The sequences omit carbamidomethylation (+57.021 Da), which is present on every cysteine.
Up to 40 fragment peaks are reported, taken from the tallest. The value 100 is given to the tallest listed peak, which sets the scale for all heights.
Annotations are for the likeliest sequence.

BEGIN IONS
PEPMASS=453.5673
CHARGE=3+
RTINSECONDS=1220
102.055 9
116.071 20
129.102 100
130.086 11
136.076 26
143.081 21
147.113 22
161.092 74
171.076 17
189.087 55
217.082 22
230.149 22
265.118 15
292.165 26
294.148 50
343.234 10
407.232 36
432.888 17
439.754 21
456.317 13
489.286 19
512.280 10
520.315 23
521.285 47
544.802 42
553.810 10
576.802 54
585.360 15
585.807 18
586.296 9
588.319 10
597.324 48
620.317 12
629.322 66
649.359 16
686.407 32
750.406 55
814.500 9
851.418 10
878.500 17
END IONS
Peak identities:
147.113,y1 +K
294.148,y2 +M(ox)
407.232,y3 +I
520.315,y4 +I
649.359,y5 +E
750.406,y6 +T
878.500,y7 +K
439.754,y7²⁺
521.285,y8²⁺ +Y
585.807,y9²⁺ +E
629.322,y10²⁺ +S
189.087,b2 +TS
129.102,y1-H2O
130.086,y1-NH3
230.149,y2-CH4SO
343.234,y3-CH4SO
456.317,y4-CH4SO
585.360,y5-CH4SO
686.407,y6-CH4SO
814.500,y7-CH4SO
489.286,y8-CH4SO²⁺
512.280,y8-H2O²⁺
553.810,y9-CH4SO²⁺
576.802,y9-H2O²⁺
597.324,y10-CH4SO²⁺
620.317,y10-H2O²⁺
171.076,b2-H2O
161.092,a2
217.082,SE internal
292.165,YK internal
102.055,imm(E)
136.076,imm(Y)
Assignment: TSEYKTEIIM(ox)K
Conf.: 0.99
Error: +0.1 ppm
Matched intensity: 87%
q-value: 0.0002
Observed mass: 1357.680 Da
Order not shown by the fragments: none

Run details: Recorded for this sample: run type: standard; material: synthetic tryptic peptide pool. Recorded with HCD fragmentation (instrument: Orbitrap Fusion ETD). Sample: chemically synthesised peptides.